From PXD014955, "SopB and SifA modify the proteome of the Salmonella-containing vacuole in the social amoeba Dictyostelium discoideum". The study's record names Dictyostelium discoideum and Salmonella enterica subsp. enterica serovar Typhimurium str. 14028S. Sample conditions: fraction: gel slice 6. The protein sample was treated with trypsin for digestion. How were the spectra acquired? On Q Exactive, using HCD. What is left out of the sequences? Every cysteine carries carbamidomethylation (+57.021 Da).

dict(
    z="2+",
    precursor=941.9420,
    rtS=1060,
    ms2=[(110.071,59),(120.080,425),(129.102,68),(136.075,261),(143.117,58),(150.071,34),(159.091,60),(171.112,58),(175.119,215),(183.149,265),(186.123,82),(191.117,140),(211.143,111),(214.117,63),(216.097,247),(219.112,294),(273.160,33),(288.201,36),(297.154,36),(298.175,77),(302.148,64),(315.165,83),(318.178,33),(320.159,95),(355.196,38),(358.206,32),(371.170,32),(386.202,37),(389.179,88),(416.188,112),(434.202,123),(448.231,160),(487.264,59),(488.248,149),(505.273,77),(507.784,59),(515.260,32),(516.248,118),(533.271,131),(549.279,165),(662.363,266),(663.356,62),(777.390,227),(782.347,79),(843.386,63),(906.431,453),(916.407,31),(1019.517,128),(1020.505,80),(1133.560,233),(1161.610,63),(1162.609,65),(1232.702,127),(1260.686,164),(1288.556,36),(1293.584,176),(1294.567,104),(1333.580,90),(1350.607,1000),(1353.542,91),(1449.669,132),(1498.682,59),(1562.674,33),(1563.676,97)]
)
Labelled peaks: imm(F) at 120.080, y1 at 175.119, int NV-CO at 186.123, a2 at 191.117, int NV at 214.117, int TN at 216.097, b2 at 219.112, y2 at 288.201, int TNV-H2O at 297.154, b3-H2O at 302.148, int TNV at 315.165, b3 at 320.159, int ATNV at 386.202, b4-H2O at 416.188, b4 at 434.202, y3 at 448.231, int LTCL at 488.248, a5 at 505.273, b5-H2O at 515.260, b5-NH3 at 516.248, b5 at 533.271, y4 at 549.279, y5 at 662.363, y6 at 777.390, y7 at 906.431, y8 at 1019.517, y9 at 1133.560, y10 at 1293.584, y11-NH3 at 1333.580, y11 at 1350.607, y12 at 1449.669
Suggested sequence: FATNVGCNIEDLTCLR (confident)
PTMs: only the fixed ones
Elemental formula: C78H127N23O27S2
Share of listed intensity explained: 68%
Cleavages seen: 14 of 15
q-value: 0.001
Neutral mass: 1881.869 Da